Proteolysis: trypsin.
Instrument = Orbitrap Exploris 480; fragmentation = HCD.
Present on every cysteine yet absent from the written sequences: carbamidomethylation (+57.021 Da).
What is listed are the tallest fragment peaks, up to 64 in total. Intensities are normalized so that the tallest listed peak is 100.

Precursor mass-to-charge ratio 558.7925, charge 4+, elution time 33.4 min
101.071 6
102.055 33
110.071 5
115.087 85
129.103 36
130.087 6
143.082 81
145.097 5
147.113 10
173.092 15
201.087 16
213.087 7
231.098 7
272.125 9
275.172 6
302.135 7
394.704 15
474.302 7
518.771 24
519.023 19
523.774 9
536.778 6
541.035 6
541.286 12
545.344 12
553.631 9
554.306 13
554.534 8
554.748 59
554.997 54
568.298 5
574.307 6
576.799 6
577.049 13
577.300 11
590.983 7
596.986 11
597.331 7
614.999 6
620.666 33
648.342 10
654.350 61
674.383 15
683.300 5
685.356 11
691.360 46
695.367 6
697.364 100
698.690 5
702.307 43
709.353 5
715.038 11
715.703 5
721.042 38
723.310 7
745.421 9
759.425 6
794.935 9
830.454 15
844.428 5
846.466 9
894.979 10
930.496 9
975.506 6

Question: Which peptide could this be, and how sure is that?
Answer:
* AAETAEAAKNKTAETAEAAKQK (99%)

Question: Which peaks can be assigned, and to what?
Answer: y1 = 147.11 | y2 = 275.17 | y4 = 474.30 | y5 = 545.34 | y6 = 674.38 | y7 = 745.42 | y8 = 846.47 | y9 = 975.51 | y10++ = 523.77 | y11++ = 574.31 | y13++ = 695.37 | y14++ = 759.43 | y15++ = 794.94 | y16++ = 830.45 | y17++ = 894.98 | y17+++ = 596.99 | y18++ = 930.50 | y18+++ = 620.67 | y19+++ = 654.35 | y20+++ = 697.36 | y21+++ = 721.04 | y21++++ = 541.04 | b2 = 143.08 | b3 = 272.13 | y1-H2O = 129.10 | y1-NH3 = 130.09 | a2 = 115.09 | p-NH3++++ = 554.53 | int TA-CO = 145.10 | int TA = 173.09 | int AE = 201.09 | int ET-H2O = 213.09 | int ET = 231.10 | int AET = 302.14 | imm(Q) = 101.07 | imm(E) = 102.06 | y21++++ isotope = 541.29